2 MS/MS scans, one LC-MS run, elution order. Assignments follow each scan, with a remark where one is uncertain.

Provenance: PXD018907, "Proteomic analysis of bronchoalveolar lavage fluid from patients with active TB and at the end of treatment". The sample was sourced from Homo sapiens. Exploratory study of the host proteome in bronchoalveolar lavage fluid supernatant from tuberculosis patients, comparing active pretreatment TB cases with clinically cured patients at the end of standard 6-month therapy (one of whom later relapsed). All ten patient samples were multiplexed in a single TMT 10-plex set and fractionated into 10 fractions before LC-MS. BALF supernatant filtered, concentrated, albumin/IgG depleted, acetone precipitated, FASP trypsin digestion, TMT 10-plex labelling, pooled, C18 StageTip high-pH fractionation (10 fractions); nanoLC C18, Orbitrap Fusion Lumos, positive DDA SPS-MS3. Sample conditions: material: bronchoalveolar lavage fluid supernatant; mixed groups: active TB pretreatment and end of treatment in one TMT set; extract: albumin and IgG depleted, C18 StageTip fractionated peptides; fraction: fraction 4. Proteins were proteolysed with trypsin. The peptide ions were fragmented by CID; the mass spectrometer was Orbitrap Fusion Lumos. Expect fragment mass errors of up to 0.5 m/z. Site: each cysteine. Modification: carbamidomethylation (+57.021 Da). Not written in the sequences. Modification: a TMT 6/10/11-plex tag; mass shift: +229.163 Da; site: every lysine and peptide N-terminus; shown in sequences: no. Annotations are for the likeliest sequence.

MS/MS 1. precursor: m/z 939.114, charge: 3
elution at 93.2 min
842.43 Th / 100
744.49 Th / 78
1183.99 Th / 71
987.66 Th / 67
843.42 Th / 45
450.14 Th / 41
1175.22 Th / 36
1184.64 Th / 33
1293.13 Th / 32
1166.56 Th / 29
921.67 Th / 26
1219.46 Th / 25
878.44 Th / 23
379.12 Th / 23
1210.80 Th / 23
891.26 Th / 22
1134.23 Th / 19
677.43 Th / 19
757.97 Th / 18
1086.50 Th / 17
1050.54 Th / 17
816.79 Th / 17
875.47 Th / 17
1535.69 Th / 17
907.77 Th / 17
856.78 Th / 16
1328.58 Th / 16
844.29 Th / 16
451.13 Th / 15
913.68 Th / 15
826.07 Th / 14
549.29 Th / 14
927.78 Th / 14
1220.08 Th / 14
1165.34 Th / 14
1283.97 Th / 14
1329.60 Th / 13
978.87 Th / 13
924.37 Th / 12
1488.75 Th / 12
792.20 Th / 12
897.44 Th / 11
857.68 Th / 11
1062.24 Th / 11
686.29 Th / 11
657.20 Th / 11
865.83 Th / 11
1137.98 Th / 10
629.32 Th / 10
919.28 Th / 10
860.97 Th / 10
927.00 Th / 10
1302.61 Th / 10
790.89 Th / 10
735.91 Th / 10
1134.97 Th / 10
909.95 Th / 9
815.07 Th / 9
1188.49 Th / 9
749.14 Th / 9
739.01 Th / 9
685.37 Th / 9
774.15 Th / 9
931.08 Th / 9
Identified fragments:
mz,ion
379.12,y3
450.14,y4
549.29,y5
677.43,y6
878.44,y8
1050.54,y10
1165.34,y11
1328.58,y12
757.97,y13++
815.07,y14++
865.83,y15++
987.66,y17++
1137.98,y20++
657.20,b4
842.43,b6
1086.50,b8
744.49,b11++
826.07,b12++
1134.23,b18++
1183.99,b19++
1219.46,b20++
629.32,a4
451.13,y4 13C
843.42,b6 13C
1329.60,y12 13C
Ranking:
#1 NVVDGQPFTNWYDN[Deamidated]GSNQVAFGR, 0.75
#2 NVVDGQPFTNWYDNGSN[Deamidated]QVAFGR, 0.15

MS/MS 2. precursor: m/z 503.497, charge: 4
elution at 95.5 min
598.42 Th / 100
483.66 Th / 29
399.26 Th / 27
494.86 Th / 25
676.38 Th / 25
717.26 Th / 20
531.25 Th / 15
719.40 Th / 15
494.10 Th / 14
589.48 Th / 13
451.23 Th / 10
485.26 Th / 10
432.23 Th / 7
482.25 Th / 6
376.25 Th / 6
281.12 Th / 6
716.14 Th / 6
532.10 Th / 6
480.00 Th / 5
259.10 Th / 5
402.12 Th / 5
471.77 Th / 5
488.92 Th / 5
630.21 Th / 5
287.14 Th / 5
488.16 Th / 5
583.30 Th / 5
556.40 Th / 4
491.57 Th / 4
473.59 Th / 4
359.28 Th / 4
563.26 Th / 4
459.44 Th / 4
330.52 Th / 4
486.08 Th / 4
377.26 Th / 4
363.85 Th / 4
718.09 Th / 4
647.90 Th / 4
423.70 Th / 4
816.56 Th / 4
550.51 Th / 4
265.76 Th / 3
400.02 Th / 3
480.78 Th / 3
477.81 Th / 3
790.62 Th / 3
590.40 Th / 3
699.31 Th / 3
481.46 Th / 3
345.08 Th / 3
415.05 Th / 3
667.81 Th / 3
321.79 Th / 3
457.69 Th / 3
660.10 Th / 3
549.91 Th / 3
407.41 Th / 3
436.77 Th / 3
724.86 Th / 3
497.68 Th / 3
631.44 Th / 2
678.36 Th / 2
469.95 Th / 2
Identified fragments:
mz,ion
345.08,y3
432.23,y4
563.26,y5
598.42,y11++
676.38,y13++
287.14,b1
402.12,b2
531.25,b3
717.26,b5
589.48,y11-H2O++
483.66,b8-H2O++
259.10,a1
532.10,b3 13C
718.09,b5 13C
Ranking:
#1 GDEEGVPAVVIDMSGLR and a calcium ion in place of two protons (+37.947 Da), position not fixed by the fragments, 0.90
Protein match: Plastin-2 (LCP1, P13796); Species: Homo sapiens